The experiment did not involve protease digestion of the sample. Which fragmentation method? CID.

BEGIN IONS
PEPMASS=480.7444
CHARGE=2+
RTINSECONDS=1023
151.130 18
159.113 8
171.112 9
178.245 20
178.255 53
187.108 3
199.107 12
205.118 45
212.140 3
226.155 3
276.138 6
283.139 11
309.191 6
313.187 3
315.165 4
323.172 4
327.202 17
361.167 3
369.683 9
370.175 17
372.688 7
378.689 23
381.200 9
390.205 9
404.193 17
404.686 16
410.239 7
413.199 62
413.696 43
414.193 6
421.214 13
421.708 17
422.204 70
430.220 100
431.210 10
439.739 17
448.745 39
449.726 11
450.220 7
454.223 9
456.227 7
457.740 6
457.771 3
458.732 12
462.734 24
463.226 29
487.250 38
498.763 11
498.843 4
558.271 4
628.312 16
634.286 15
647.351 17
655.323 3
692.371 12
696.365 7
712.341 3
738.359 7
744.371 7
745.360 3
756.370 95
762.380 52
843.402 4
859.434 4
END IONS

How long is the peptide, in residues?
Peptide length = 9 residues.

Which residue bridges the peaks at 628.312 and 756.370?
The peaks are 128.058 apart, matching glutamine (Q) with residue mass 128.059.

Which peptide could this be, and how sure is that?
TPKM(ox)PGQSV
Reliability: 0.99
Other candidates: none close

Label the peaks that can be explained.
205.118  y(2)
487.250  y(5)
634.286  y(6)
762.380  y(7)
859.434  y(8)
430.220  y(8)++
199.107  b(2)
327.202  b(3)
628.312  b(6)
756.370  b(7)
378.689  b(7)++
843.402  b(8)
422.204  b(8)++
187.108  y(2)-H2O
315.165  y(3)-H2O
744.371  y(7)-H2O
745.360  y(7)-NH3
372.688  y(7)-H2O++
421.214  y(8)-H2O++
421.708  y(8)-NH3++
309.191  b(3)-H2O
410.239  b(4)-CH4SO
456.227  b(4)-H2O
692.371  b(7)-CH4SO
738.359  b(7)-H2O
369.683  b(7)-H2O++
370.175  b(7)-NH3++
413.199  b(8)-H2O++
413.696  b(8)-NH3++
171.112  a(2)
448.745  p-CH4SO++
226.155  internal-PK
276.138  internal-KM(ox)
283.139  internal-PGQ
655.323  internal-PKM(ox)PGQ

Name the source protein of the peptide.
Protein ELYS (AHCTF1, Q8WYP5), residues 1764 to 1772.

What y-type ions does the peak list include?
y2, y5, y6, y7 and y8.

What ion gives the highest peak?
The ion y(8)++ gives the peak at m/z 430.220; it corresponds to the last 8 residues (PKMPGQSV), charge 2+.